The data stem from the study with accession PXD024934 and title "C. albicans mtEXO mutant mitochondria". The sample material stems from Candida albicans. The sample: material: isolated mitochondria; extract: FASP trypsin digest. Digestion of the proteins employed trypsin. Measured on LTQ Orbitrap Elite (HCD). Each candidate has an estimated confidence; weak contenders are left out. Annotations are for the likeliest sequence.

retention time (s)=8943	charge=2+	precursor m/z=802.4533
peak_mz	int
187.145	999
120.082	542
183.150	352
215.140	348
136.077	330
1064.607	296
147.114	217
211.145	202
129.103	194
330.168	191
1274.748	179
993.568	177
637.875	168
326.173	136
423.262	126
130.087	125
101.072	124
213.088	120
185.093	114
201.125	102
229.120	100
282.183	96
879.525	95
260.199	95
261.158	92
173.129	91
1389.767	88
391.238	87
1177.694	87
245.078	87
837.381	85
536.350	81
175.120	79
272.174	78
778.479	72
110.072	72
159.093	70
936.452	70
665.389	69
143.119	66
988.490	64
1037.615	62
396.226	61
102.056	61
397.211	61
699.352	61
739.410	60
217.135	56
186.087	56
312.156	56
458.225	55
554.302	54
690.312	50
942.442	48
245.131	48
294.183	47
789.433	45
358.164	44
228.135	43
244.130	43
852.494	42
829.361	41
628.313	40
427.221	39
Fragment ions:
| m/z | ion |
|---|---|
| 147.114 | y1 |
| 260.199 | y2 |
| 423.262 | y3 |
| 536.350 | y4 |
| 665.389 | y5 |
| 778.479 | y6 |
| 879.525 | y7 |
| 993.568 | y8 |
| 1064.607 | y9 |
| 1177.694 | y10 |
| 1274.748 | y11 |
| 637.875 | y11^2 |
| 1389.767 | y12 |
| 215.140 | b2 |
| 330.168 | b3 |
| 427.221 | b4 |
| 129.103 | y1-18 |
| 130.087 | y1-17 |
| 312.156 | b3-18 |
| 187.145 | a2 |
| 183.150 | internal-PL-28 |
| 185.093 | internal-DP-28 |
| 186.087 | internal-AN |
| 201.125 | internal-LD-28 |
| 211.145 | internal-PL |
| 213.088 | internal-DP |
| 229.120 | internal-LD |
| 282.183 | internal-PLA |
| 326.173 | internal-LDP |
| 396.226 | internal-PLAN |
| 397.211 | internal-DPLA |
| 458.225 | internal-NTLE |
| 102.056 | immonium E |
| 136.077 | immonium Y |
Candidate: TLDPLANTLELYIK 99%
Modifications: none | Elemental formula: C74H122N16O23 | Calculated monoisotopic mass: 1602.8869 Da | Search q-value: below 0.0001 | Protein's organism: Candida albicans
Probably co-isolated: KDDSPFFVLNSDVIC[Carbamidomethyl]DYPFK (3+, m/z 802.72): b2 244.130, y2 294.183, y3 391.238, y4 554.302, b6 690.312, y6 829.361, b7 837.381, b8 936.452, y7 942.442